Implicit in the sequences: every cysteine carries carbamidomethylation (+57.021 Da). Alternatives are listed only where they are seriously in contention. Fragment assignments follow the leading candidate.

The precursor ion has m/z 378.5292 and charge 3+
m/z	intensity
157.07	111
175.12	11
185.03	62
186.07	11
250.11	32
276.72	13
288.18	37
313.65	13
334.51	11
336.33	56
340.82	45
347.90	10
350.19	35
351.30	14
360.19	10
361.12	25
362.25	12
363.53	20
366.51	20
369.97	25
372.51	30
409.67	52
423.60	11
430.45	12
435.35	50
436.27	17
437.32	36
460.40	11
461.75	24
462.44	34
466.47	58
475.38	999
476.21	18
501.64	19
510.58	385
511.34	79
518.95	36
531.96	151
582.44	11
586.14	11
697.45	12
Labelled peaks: y(7)^2 = 475.38, y(8)^2 = 531.96, a(2) or y(1)-H2O = 157.07, b(2) = 185.03, y(3) = 435.35, y(2) = 288.18, b(4) = 437.32, b(6)^2 = 350.19, y(3) M+1 = 436.27
Hits:
* AIDHDFFLR	moderate
* AIDHDFFIR	very weak
The I/L forms fit the peaks equally well.

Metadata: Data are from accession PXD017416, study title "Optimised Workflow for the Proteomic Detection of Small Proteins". Sample origin: Bacillus subtilis subsp. subtilis str. 168. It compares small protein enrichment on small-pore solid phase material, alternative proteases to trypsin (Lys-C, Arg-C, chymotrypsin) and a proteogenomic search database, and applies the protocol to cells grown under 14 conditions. Sample conditions: strain: 168 trp+; material: cells; extract: trypsin digest; method: LTQ Orbitrap Elite, CID. The sample was digested using trypsin. Note that fragmentation was by CID. The fragment scans are low resolution (about ±0.5 m/z).